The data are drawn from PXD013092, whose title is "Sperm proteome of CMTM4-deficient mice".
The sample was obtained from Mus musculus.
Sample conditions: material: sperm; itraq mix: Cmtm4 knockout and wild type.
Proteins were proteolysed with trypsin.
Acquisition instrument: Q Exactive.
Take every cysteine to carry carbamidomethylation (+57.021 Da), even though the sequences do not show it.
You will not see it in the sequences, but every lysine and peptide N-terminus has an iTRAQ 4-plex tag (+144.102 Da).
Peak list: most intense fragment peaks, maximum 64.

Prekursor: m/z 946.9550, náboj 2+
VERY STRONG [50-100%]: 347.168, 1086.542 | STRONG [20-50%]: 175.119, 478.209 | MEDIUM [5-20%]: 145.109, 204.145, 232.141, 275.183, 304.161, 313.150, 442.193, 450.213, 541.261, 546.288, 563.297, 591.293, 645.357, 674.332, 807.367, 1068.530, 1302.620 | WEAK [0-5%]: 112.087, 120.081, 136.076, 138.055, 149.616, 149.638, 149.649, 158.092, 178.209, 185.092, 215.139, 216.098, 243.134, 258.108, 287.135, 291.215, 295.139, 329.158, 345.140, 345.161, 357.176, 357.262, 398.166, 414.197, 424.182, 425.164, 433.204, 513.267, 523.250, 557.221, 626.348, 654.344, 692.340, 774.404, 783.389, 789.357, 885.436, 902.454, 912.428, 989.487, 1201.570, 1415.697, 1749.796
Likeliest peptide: SDMLTDPSQEVLEER
How sure: 99%
Modifications: only the fixed ones
Precursor mass error: -0.0 ppm
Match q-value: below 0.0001
Organism: Mus musculus
Order not fixed by the main ion series: none
Explained peaks: 1086.542: y9; 347.168: b2; 478.209: b3; 175.119: y1; 304.161: y2; 442.193: int(PSQE); 807.367: b6; 450.213: a3; 591.293: b4; 645.357: y5; 541.261: int(PSQEV); 232.141: b1; 563.297: a4; 145.109: tag ion; 313.150: int(PSQ); 674.332: b5-H2O; 1068.530: y9-H2O; 1302.620: y11; 546.288: y4; 204.145: a1; 295.139: int(PSQ-H2O); 789.357: b6-H2O; 989.487: y8; 258.108: int(QE); 158.092: y1-NH3; 433.204: y3; 1201.570: y10; 654.344: int(PSQEVL); 185.092: int(PS); 774.404: y6; 357.176: int(QEV); 287.135: y2-NH3; 345.140: int(SQE); 329.158: b2-H2O; 216.098: int(SQ); 112.087: imm R-NH3; 902.454: y7; 1415.697: y12; 692.340: b5; 243.134: int(LE); 885.436: y7-NH3; 215.139: int(LT)